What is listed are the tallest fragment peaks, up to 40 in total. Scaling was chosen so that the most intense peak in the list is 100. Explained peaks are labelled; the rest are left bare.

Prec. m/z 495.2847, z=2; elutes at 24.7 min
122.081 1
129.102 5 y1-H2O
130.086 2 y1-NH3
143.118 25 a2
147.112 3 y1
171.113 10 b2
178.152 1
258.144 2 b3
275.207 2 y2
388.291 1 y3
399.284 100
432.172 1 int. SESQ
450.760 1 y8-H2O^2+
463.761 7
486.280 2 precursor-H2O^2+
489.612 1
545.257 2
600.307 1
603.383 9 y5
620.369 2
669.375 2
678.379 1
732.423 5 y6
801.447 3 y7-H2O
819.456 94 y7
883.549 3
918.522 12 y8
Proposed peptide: AVSESQLKK 0.99
PTMs: none; Share of listed intensity explained: 59%; From protein: Tumor susceptibility gene 101 protein (TSG101, Q99816); Precursor neutral mass: 988.555 Da

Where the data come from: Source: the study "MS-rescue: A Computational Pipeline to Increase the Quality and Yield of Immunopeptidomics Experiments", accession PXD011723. Derived from Homo sapiens. Sample conditions: strain: Jurkat; material: cells; health: T-cell acute lymphoblastic leukemia; treatment: lysis with sodium deoxycholate; dose: 0.25% (w/v); extract: HLA class I immunoprecipitation (W6/32); fraction: pooled odd fractions. These are peptides measured without any protease digest. The spectra were recorded on Orbitrap Fusion Lumos.